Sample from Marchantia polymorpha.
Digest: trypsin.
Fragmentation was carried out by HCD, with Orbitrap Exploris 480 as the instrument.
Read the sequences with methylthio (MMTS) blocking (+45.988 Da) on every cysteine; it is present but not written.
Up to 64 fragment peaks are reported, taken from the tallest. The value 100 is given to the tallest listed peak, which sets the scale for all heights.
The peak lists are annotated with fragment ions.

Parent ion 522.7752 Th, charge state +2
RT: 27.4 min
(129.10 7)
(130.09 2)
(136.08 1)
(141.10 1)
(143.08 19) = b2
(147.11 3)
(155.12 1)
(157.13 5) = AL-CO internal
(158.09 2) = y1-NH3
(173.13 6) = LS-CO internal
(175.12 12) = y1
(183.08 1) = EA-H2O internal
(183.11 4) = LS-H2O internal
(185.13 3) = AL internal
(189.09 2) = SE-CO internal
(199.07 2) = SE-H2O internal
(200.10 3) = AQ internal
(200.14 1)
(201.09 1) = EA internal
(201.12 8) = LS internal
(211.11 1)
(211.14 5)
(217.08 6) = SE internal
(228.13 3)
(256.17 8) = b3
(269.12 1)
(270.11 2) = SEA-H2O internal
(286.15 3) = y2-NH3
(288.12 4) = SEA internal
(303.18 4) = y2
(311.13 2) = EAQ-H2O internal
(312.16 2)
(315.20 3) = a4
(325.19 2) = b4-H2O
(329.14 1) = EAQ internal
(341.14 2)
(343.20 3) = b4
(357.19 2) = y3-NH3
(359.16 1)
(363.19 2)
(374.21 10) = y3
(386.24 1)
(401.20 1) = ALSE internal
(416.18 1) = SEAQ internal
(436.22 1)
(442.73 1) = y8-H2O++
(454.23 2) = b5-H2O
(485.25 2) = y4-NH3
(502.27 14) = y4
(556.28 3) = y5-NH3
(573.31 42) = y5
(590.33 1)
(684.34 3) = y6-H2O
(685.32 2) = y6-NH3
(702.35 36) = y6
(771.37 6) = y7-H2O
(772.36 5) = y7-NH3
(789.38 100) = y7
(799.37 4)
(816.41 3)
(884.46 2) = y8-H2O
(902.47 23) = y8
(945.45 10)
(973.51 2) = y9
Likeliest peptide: AALSEAQAQR, probability 99%
Modified residues: none | Theoretical neutral mass: 1043.5360 Da | Share of listed intensity explained: 87% | Cleavages seen: 9 of 9 | Observed mass: 1043.536 Da | Order not shown by the fragments: none